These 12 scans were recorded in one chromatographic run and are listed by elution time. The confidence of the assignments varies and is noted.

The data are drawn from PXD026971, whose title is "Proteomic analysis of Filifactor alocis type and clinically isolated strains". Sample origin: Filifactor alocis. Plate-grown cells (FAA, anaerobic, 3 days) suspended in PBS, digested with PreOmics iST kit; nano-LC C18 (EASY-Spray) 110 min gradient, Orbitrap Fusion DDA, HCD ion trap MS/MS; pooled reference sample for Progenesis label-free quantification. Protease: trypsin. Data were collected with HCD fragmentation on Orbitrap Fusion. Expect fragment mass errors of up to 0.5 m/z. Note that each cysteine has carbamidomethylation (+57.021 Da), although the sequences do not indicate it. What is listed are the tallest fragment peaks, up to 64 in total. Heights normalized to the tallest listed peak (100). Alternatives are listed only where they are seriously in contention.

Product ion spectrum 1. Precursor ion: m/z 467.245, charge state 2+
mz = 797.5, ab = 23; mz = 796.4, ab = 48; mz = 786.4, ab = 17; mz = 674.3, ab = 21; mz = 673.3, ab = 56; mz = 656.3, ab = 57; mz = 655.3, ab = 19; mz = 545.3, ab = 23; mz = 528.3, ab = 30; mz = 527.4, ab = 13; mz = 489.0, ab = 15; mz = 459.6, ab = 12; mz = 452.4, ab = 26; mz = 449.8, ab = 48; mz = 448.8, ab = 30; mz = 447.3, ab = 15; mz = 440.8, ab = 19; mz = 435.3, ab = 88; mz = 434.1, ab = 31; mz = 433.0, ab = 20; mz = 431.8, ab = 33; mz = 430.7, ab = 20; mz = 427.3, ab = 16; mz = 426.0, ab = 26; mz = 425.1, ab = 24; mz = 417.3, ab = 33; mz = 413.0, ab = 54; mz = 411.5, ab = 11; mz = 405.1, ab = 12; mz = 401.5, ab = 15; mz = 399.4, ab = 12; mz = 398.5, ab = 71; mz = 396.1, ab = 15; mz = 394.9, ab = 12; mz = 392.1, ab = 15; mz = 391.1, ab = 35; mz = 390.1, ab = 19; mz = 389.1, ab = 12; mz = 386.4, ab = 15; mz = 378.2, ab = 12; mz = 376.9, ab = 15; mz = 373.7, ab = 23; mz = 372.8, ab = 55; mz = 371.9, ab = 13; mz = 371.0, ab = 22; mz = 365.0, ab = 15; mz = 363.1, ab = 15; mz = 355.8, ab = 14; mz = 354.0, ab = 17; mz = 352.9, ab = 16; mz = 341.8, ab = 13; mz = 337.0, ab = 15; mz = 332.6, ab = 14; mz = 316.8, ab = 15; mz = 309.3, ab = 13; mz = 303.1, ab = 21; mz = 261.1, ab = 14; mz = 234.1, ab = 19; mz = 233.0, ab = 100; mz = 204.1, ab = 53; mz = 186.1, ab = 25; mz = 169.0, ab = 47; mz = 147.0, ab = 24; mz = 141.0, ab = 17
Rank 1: M(ox)IQQNVGK
Confidence in the match: near certain
Other possibilities: none in contention
Modified residues: oxidation on M1
Chemical formula: C38H68N12O13S
Order taken from the database: none
Annotated peaks: 233.0: a2, 673.3: y6, 204.1: y2, 417.3: y4, 186.1: y2-18, 147.0: y1, 545.3: y5, 674.3: y6 iso1, 303.1: y3, 786.4: y7, 261.1: b2, 389.1: b3

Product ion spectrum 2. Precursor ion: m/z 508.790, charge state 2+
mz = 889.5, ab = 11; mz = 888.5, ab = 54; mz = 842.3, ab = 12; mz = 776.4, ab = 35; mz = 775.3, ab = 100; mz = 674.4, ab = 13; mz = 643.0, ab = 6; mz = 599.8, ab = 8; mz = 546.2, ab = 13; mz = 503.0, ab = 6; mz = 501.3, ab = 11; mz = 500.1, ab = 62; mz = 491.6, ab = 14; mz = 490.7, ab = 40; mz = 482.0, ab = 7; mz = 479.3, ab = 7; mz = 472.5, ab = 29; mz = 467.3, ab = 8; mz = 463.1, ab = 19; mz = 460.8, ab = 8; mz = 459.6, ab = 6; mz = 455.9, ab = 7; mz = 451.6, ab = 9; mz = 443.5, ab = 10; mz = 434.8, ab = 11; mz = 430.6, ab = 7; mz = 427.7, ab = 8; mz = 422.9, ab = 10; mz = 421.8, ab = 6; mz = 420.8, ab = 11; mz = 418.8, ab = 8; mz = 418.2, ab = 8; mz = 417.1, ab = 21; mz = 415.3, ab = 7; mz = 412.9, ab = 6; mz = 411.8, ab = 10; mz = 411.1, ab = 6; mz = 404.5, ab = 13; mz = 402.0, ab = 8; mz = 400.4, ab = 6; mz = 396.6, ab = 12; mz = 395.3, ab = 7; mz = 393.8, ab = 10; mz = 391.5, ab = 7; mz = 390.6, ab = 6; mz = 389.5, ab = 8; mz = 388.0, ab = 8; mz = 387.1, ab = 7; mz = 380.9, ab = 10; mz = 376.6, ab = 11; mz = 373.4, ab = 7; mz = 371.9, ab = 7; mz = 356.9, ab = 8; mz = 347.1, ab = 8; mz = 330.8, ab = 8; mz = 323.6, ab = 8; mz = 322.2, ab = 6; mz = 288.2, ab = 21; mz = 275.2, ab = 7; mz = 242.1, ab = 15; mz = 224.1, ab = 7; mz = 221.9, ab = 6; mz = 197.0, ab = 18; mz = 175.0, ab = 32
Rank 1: KLTQEEIR
Confidence in the match: near certain
Other possibilities: none in contention
Modified residues: none
Chemical formula: C43H77N13O15
Order taken from the database: none
Annotated peaks: 775.3: y6, 500.1: precursor-18^2, 888.5: y7, 776.4: y6 iso1, 175.0: y1, 288.2: y2, 417.1: y3, 242.1: b2, 674.4: y5, 546.2: y4, 842.3: b7, 889.5: y7 iso1, 418.2: y3 iso1, 224.1: b2-18

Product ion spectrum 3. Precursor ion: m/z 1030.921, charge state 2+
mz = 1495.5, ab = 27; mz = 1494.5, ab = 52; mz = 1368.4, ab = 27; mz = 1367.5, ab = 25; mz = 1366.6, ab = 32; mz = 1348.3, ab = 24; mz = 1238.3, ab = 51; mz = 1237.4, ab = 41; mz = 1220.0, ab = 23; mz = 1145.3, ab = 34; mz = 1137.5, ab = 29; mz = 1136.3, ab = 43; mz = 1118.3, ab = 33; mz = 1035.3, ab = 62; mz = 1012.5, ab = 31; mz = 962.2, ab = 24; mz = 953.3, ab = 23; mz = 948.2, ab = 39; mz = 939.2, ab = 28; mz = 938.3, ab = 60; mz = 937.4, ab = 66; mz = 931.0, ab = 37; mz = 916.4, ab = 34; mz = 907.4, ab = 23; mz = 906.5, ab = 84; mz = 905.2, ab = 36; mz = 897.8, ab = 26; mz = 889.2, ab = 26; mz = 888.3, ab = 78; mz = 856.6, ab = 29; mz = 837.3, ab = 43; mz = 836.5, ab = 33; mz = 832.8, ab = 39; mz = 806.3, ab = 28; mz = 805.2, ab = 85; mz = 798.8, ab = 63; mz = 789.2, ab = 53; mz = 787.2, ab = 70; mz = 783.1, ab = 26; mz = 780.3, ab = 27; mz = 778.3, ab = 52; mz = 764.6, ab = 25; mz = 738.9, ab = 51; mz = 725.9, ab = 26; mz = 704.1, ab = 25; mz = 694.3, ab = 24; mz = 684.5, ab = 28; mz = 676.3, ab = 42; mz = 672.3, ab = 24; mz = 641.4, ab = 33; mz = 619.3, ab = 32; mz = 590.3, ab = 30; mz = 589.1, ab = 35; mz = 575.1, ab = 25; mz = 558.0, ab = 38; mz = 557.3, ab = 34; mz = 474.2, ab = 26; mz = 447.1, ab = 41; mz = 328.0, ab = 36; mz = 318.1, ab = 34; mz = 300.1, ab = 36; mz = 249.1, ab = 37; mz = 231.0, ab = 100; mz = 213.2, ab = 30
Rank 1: no reliable match

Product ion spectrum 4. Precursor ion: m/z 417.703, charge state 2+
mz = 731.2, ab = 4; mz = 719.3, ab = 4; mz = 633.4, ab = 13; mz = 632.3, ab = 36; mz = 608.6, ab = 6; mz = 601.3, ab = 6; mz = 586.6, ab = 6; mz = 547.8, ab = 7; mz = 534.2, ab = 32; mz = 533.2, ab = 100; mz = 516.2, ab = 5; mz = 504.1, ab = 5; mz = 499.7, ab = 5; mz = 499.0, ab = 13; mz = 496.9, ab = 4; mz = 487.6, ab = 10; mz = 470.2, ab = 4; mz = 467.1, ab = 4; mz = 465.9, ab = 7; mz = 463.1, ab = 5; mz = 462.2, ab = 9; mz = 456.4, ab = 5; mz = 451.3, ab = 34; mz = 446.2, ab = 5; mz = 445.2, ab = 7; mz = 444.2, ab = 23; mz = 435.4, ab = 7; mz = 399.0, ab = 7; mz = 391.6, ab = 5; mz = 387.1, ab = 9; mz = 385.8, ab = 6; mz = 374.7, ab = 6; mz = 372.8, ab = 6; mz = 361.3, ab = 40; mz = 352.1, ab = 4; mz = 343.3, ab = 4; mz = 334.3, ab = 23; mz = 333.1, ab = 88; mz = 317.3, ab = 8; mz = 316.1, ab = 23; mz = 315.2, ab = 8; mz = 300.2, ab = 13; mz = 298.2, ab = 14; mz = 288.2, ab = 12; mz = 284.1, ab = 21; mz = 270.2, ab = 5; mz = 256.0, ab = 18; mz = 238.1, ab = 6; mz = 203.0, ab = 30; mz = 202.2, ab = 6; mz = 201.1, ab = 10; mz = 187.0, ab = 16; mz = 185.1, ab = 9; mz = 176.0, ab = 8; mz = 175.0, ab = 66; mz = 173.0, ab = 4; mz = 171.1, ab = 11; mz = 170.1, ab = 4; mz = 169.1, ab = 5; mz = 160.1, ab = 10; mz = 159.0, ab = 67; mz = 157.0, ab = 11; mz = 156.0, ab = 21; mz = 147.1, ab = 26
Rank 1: DSVAEWK
Confidence in the match: near certain
Other possibilities: none in contention
Modified residues: none
Chemical formula: C37H55N9O13
Order taken from the database: none
Annotated peaks: 533.2: y4, 333.1: y2, 159.0: imm. W, 175.0: a2, 632.3: y5, 534.2: y4 iso1, 203.0: b2, 147.1: y1, 444.2: y3-18, 316.1: y2-17, 284.1: b3-18, 633.4: y5 iso1, 462.2: y3, 185.1: b2-18, 315.2: y2-18, 516.2: y4-17, 719.3: y6

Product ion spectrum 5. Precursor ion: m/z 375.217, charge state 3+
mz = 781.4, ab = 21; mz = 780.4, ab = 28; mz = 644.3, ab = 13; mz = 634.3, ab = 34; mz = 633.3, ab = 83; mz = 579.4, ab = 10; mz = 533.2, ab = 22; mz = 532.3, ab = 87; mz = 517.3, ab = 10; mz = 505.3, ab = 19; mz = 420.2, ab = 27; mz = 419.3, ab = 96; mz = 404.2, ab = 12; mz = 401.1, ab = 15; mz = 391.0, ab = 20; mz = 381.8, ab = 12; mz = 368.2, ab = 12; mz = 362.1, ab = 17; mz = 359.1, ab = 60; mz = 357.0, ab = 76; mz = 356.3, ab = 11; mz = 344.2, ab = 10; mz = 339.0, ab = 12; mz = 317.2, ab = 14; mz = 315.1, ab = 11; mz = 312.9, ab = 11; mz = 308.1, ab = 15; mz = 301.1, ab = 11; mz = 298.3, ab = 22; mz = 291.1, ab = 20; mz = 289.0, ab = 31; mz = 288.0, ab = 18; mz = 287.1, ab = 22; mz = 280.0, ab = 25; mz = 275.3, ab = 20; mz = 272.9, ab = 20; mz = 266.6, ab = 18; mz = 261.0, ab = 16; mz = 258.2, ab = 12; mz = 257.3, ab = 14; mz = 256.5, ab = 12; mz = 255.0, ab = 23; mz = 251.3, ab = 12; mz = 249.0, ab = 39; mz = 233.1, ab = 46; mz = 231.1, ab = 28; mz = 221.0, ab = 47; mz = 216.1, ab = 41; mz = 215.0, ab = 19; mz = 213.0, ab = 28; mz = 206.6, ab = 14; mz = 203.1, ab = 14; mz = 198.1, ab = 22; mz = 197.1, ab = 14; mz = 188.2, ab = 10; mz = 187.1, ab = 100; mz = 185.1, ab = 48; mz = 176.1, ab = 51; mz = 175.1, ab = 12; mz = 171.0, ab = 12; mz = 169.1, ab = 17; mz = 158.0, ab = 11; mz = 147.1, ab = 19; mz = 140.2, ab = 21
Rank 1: ETIFTLGSKK
Confidence in the match: near certain
Other possibilities: none in contention
Modified residues: none
Chemical formula: C51H86N12O16
Order taken from the database: E1-T2, S8-K9
Annotated peaks: 419.3: y4, 532.3: y5, 633.3: y6, 634.3: y6 iso1, 231.1: b2, 780.4: y7, 213.0: b2-18, 420.2: y4 iso1, 533.2: y5 iso1, 147.1: y1, 266.6: y5^2, 362.1: y3, 317.2: y6^2, 203.1: a2, 381.8: b7^2 or y7-18^2

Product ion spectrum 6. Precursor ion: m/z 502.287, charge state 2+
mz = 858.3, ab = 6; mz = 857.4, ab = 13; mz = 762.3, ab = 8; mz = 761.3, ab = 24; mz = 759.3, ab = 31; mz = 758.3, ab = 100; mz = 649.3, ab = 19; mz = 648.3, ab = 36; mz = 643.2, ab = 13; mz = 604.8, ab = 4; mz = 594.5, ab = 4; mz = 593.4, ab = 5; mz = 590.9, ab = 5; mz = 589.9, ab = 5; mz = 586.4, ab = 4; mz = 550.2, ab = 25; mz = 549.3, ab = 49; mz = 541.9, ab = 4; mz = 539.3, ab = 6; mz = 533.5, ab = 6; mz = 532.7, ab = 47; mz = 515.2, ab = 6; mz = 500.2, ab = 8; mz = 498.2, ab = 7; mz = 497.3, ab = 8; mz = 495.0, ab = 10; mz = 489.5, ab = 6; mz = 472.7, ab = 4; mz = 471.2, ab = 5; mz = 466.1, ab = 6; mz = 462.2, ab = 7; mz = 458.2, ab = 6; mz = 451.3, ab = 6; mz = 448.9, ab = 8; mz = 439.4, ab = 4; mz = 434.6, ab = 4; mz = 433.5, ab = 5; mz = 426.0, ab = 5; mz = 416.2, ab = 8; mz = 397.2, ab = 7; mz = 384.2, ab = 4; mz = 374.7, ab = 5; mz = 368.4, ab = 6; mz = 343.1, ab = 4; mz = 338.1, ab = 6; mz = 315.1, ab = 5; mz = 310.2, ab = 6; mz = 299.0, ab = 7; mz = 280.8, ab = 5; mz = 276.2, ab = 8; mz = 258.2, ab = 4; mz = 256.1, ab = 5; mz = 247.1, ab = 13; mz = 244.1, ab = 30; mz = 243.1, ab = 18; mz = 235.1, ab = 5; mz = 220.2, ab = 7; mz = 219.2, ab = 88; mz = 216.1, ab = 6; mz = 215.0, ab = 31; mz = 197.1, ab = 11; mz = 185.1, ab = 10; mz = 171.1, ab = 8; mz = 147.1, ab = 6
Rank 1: ELIVSSVEK
Confidence in the match: very likely
Other possibilities: none in contention
Modified residues: none
Chemical formula: C44H78N10O16
Order taken from the database: E1-L2, S6-V7
Annotated peaks: 549.3: y5, 648.3: y6, 215.0: a2, 761.3: y7, 649.3: y6 iso1, 243.1: b2, 857.4: b8, 762.3: y7 iso1, 276.2: y2, 462.2: y4, 147.1: y1, 858.3: b8 iso1, 338.1: b3-18, 258.2: y2-18

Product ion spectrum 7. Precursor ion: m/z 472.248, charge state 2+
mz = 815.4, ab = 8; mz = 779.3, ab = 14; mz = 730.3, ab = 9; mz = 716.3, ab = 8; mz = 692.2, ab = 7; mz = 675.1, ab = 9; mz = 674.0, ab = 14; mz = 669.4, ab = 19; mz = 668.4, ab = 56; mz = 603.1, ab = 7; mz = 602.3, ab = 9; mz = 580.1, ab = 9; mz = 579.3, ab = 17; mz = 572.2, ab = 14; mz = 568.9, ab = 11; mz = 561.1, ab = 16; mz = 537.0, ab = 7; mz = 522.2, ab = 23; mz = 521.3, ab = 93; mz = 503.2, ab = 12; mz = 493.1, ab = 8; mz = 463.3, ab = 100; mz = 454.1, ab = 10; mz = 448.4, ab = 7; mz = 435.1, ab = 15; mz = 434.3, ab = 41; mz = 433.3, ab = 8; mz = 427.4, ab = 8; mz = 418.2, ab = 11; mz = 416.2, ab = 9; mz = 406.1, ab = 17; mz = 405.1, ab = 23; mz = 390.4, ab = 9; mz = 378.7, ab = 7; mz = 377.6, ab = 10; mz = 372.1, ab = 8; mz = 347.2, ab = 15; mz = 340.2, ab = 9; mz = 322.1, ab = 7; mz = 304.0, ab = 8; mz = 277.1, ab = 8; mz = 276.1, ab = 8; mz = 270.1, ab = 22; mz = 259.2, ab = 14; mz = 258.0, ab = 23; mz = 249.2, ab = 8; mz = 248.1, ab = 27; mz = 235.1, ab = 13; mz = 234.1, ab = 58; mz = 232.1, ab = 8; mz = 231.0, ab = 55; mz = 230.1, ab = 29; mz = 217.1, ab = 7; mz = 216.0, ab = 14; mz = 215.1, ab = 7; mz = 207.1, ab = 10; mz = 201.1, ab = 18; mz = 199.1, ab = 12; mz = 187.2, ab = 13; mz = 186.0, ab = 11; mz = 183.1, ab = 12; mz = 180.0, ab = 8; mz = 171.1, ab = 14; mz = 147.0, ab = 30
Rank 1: QFFSSLSK
Confidence in the match: near certain
Other possibilities: none in contention
Modified residues: none
Chemical formula: C44H66N10O13
Order taken from the database: none
Annotated peaks: 463.3: precursor-18^2, 521.3: y5, 234.1: y2, 668.4: y6, 434.3: y4, 147.0: y1, 248.1: a2, 522.2: y5 iso1, 669.4: y6 iso1, 579.3: b5-18, 347.2: y3, 435.1: y4 iso1, 779.3: b7-18, 503.2: y5-18, 580.1: b5-18 iso1, 276.1: b2, 815.4: y7, 493.1: b4-17

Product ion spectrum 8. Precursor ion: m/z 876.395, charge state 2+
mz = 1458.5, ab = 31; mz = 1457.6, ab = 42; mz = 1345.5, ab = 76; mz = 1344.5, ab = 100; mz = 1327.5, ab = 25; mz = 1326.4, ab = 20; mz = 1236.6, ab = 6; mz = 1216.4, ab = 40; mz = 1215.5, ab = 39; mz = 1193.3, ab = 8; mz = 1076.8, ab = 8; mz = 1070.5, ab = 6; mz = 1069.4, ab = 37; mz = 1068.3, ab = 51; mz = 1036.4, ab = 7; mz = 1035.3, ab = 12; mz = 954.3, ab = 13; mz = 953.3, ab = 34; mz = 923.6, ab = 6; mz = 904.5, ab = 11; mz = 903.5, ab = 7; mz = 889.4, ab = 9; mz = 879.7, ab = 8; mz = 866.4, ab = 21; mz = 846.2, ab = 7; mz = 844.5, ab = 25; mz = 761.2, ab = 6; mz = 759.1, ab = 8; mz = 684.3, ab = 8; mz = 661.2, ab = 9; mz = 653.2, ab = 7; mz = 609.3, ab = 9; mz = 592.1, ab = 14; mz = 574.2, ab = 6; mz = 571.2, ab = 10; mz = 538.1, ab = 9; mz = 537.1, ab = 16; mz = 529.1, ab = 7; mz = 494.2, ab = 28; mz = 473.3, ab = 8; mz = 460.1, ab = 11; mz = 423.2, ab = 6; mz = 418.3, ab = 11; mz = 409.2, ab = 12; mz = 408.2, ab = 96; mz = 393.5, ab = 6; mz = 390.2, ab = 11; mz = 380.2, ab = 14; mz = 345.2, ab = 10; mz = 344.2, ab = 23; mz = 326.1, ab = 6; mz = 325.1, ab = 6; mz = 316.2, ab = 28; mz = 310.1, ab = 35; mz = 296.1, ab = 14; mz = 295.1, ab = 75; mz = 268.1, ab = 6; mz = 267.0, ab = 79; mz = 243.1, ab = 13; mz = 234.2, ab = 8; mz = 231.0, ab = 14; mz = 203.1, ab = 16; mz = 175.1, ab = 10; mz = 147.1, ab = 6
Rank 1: LMYENDM(ox)RFLEQF
Confidence in the match: long shot
Other possibilities: none in contention
Annotated peaks: 1344.5: y10, 408.2: b3, 1345.5: y10 iso1, 1216.4: b9, 1215.5: y9, 494.2: y7^2, 1327.5: y10-17, 1326.4: y10-18, 537.1: b4, 380.2: a3, 409.2: b3 iso1, 390.2: b3-18, 423.2: y3

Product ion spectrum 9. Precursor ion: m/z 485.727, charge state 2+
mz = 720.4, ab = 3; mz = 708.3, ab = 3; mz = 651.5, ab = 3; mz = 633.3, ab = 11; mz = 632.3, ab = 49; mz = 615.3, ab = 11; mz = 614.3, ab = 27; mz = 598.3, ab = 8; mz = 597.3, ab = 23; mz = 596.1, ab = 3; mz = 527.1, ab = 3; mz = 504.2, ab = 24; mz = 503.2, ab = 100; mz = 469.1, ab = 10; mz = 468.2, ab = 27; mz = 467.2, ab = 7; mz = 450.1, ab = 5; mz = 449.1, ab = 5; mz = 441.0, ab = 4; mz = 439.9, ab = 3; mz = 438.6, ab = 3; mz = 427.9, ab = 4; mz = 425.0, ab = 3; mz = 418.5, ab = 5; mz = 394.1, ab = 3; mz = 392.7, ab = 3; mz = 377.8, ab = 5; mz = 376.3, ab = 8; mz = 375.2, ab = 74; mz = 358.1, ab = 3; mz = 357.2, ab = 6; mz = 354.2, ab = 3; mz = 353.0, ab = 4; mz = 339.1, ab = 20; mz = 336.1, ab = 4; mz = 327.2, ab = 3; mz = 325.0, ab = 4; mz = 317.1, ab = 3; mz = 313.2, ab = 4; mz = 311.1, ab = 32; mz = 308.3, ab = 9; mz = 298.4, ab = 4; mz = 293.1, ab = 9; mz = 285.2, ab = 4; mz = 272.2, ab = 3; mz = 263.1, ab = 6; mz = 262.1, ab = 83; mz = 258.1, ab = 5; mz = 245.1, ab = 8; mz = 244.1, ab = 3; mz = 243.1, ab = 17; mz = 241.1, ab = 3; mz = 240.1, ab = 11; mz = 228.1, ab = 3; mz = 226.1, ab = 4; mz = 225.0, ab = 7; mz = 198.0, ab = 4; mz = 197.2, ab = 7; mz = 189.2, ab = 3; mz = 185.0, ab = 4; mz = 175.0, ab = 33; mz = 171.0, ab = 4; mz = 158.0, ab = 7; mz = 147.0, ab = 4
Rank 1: not identified

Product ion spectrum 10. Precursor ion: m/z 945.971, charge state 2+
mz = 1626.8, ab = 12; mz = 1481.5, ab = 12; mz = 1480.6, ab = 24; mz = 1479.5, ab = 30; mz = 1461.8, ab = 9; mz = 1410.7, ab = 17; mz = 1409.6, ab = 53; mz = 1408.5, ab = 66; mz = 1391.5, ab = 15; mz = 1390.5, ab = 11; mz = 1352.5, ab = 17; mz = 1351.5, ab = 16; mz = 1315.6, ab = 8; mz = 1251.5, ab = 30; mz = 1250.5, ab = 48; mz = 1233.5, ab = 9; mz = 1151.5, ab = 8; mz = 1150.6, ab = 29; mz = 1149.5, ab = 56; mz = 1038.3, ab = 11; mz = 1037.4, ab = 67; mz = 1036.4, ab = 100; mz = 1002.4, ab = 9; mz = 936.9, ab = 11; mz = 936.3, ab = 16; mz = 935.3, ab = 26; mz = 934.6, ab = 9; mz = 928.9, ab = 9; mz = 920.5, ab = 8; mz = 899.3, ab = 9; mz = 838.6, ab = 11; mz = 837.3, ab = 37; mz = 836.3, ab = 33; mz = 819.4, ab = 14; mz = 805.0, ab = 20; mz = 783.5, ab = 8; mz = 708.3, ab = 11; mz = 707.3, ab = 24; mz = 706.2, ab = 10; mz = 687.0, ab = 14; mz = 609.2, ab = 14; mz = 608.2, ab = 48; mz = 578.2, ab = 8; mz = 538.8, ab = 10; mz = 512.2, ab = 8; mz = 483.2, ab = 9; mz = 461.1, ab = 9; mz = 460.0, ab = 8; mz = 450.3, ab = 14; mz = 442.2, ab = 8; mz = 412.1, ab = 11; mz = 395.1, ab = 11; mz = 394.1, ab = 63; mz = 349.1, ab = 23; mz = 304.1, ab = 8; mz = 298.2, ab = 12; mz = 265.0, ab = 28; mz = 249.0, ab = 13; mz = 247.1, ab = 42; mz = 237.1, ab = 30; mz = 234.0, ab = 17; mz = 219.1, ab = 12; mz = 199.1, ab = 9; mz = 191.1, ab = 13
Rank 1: unknown

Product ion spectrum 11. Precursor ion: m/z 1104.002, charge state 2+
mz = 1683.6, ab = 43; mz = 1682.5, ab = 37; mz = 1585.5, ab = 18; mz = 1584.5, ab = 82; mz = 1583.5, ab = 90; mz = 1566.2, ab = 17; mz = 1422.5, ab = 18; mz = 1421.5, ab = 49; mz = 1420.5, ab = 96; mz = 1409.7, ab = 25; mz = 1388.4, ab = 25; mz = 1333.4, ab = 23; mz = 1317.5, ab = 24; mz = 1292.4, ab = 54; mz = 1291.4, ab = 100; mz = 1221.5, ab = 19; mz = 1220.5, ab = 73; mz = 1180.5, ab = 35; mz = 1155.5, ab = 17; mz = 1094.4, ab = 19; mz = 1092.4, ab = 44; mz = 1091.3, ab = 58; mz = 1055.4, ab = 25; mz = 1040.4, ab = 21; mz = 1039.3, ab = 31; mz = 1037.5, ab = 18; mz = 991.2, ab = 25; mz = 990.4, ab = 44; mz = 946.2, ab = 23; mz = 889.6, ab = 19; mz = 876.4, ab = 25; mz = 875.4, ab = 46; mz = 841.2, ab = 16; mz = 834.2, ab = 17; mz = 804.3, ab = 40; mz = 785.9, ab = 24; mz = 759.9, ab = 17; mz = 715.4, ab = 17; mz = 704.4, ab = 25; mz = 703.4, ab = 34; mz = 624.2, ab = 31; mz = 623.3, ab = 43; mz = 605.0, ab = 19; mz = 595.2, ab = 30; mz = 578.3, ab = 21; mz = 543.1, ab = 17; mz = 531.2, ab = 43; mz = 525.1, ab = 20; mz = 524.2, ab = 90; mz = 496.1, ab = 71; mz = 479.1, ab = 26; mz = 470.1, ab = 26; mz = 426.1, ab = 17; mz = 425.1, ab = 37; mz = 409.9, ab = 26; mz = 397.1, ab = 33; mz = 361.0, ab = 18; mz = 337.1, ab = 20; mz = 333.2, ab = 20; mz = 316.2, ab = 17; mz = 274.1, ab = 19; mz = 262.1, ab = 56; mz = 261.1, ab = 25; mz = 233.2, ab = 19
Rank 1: no confident match

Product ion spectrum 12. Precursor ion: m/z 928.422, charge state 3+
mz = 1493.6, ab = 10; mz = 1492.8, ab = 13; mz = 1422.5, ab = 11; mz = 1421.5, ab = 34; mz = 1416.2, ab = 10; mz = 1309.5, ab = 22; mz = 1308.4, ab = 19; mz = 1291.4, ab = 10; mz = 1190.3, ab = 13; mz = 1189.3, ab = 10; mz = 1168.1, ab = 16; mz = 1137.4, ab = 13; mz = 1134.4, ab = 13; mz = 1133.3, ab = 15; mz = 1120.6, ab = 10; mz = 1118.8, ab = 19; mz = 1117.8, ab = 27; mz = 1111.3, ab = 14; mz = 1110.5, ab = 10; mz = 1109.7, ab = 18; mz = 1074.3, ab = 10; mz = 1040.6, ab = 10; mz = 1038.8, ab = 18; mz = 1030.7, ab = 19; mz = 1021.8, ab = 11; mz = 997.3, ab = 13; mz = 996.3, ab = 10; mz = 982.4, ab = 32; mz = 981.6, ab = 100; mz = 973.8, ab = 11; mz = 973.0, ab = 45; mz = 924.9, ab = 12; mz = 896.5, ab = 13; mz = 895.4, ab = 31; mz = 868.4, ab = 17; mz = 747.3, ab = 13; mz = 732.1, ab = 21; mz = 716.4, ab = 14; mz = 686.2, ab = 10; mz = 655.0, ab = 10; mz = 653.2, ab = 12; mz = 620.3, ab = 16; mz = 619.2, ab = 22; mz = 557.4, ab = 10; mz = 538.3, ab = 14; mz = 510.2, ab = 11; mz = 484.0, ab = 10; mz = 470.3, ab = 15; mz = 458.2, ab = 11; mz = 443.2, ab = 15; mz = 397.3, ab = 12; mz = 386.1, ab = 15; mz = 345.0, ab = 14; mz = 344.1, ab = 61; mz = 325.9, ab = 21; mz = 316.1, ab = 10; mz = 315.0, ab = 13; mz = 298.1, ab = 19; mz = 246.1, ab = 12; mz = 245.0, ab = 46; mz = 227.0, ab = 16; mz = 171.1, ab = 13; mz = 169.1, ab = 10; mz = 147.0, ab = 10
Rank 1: not identified